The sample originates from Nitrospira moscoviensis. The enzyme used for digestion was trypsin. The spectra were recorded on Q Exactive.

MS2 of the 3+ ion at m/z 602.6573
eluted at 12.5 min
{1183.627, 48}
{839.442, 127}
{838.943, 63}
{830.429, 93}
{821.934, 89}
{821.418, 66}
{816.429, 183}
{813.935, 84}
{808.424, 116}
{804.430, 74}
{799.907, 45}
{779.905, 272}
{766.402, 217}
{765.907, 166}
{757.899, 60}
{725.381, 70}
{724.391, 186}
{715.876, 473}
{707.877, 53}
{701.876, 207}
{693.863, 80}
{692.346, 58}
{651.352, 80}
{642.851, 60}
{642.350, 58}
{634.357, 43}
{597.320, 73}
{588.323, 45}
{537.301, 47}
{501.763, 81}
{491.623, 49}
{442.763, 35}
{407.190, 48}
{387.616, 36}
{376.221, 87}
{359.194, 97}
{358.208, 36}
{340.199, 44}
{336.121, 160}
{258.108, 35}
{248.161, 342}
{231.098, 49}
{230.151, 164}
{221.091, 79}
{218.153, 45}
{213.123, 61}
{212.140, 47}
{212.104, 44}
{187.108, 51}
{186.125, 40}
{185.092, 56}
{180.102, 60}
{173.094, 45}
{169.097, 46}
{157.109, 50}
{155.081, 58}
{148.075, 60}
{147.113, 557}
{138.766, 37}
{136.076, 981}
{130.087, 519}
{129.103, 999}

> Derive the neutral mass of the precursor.
First m/z − 1.00728, then × 3: 1804.950 Da.

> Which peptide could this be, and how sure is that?
YGDVTRGPRVVTEQTK
Certainty: 99%

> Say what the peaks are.
129.10 y1-H2O, 130.09 y1-NH3, 136.08 immonium Y, 147.11 y1, 155.08 int(GP), 180.10 y3-NH3++, 221.09 b2, 230.15 y2-H2O, 231.10 int(TE), 248.16 y2, 258.11 int(EQ), 336.12 b3, 358.21 y3-H2O, 359.19 y3-NH3, 376.22 y3, 501.76 b9++, 642.35 b12-H2O++, 642.85 b12-NH3++, 651.35 b12++, 692.35 b6, 715.88 b13++, 779.91 b14++, 821.42 b15-H2O++, 830.43 b15++, 1183.63 b11-NH3

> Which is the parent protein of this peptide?
Ketol-acid reductoisomerase (NADP(+)) (ilvC, A0A0K2G8M2), residues 255 to 270.